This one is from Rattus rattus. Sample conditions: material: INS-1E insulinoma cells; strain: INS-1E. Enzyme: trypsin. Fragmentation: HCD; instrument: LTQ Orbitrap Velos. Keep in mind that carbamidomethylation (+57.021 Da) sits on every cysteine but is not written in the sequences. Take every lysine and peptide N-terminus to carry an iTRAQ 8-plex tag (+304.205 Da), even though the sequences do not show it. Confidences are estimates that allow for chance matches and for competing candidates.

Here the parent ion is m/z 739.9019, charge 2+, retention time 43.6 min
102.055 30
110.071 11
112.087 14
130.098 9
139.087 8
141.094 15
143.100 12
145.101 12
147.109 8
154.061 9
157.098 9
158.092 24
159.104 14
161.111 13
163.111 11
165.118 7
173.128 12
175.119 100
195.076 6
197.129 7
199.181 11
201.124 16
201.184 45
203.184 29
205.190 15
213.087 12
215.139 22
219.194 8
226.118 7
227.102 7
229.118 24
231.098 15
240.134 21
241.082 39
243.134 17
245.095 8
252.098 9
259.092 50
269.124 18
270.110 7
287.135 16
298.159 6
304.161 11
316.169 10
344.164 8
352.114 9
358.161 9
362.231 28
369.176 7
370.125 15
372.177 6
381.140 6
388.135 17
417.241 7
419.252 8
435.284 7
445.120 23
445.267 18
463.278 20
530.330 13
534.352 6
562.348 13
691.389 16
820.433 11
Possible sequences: {"GTVEEEIIER": "99%"}
PTMs: only the fixed ones
Formula: C56[13C]7H107N16[15N]O23
Monoisotopic mass: 1477.7931 Da
Precursor error: -2.6 ppm
Share of listed intensity explained: 38%
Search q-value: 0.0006
Order taken from the database: none
Ions assigned:
175.119: y1
304.161: y2
417.241: y3
530.330: y4
362.231: b1
463.278: b2
562.348: b3
691.389: b4
820.433: b5
158.092: y1-17
287.135: y2-17
445.267: b2-18
435.284: a2
534.352: a3
358.161: int VEE
370.125: int EEE-18
372.177: int EEI
388.135: int EEE
102.055: immonium E
112.087: immonium R-17